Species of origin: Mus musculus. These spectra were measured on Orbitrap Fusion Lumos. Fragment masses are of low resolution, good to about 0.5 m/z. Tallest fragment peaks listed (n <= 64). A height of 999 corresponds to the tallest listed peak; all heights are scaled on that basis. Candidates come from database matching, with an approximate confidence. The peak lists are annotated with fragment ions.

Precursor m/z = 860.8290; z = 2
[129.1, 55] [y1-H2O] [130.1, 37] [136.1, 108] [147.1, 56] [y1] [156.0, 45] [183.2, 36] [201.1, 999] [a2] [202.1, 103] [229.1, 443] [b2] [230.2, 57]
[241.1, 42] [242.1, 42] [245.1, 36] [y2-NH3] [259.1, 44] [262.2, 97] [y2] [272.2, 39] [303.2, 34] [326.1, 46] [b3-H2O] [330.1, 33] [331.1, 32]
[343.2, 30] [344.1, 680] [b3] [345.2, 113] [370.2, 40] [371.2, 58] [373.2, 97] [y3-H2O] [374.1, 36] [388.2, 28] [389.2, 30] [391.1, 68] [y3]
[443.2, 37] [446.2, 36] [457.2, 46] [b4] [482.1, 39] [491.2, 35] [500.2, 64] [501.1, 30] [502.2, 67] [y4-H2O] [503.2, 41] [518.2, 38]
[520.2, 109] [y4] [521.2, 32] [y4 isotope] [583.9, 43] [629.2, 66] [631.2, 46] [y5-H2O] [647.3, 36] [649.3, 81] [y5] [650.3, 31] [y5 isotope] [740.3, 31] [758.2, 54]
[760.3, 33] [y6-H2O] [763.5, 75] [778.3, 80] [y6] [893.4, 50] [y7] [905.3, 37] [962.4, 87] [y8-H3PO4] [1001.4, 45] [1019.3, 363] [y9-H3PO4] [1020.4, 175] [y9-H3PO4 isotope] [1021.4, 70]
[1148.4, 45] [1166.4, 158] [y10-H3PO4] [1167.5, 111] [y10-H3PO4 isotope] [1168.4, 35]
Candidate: DIDLFGS[Phospho]DEEEEDK
Posterior probability: 0.99
PTMs: phosphorylation on S7 | Mass error: +2.0 ppm | Matched intensity: 69% | Bonds covered: 10 of 13 | Source protein: Elongation factor 1-delta (Eef1d, P57776) | Precursor neutral mass: 1719.643 Da